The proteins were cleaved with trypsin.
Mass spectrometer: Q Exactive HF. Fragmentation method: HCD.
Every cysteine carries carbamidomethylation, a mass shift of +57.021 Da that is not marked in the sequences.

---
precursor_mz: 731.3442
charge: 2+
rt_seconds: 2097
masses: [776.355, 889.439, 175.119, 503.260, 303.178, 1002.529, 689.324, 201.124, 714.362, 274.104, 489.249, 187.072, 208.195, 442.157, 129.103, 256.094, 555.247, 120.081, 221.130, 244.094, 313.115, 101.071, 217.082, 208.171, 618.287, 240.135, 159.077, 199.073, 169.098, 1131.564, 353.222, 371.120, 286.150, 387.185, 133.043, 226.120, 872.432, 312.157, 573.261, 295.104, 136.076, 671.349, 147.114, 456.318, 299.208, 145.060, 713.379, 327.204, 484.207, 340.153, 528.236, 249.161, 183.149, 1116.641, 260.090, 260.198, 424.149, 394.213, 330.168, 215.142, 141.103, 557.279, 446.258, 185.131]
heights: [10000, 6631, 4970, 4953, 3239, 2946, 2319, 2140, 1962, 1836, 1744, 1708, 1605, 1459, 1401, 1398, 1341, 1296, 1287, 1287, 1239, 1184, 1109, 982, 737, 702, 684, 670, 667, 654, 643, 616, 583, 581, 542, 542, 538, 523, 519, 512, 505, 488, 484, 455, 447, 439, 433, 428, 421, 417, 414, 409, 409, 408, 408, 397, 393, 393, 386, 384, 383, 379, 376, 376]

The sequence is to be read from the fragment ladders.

The neutral mass is 1460.674 Da for the 2+ precursor at m/z 731.3442.

Beginning at water plus a proton (19.018), read the y ions from the C-terminus:
y1 175.119: +156.101 = R
y2 303.178: +128.059 = Q
y4 503.260: +200.082 = a gap that may be A + E (this step gives no order)
y5 618.287: +115.027 = D
y6 689.324: +71.037 = A
y7 776.355: +87.031 = S
y8 889.439: +113.084 = L/I
y9 1002.529: +113.090 = L/I
y10 1131.564: +129.035 = E
Step from the last y ion to MH+: 330.12 = residues left unassigned

Series: b; read from: N-terminus; start: a proton (1.007):
b 187.072: +186.065 = a gap that may be W, or A + D, or E + G (this step gives no order)
b 244.094: +57.022 = G
b 573.261: +329.167 = residues left unassigned

From b 244.094, y 1131.564 and the neutral mass: 87.03 = S

From these steps alone: {186.065}GSELLSAD{200.082}QR. L stands for leucine or isoleucine, which have the same mass.

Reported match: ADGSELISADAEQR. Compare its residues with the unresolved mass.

- AD: calculated 186.064, observed 186.065
- AE: calculated 200.080, observed 200.082
The peptide's calculated mass is 1460.674 Da.

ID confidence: almost certain, 99%
Peak assignments: 175.119 [y1], 303.178 [y2], 503.260 [y4], 618.287 [y5], 689.324 [y6], 776.355 [y7], 889.439 [y8], 1002.529 [y9], 1131.564 [y10], 187.072 [b2], 244.094 [b3], 573.261 [b6], 286.150 [y2-NH3], 557.279 [y10-H2O++], 313.115 [b4-H2O], 442.157 [b5-H2O], 555.247 [b6-H2O], 159.077 [a2], 145.060 [internal GS], 199.073 [internal SE-H2O], 201.124 [internal IS], 217.082 [internal SE], 256.094 [internal GSE-H2O], 260.090 [internal DGS], 274.104 [internal GSE], 312.157 [internal SEL-H2O], 330.168 [internal SEL], 387.185 [internal GSEL], 101.071 [immonium Q]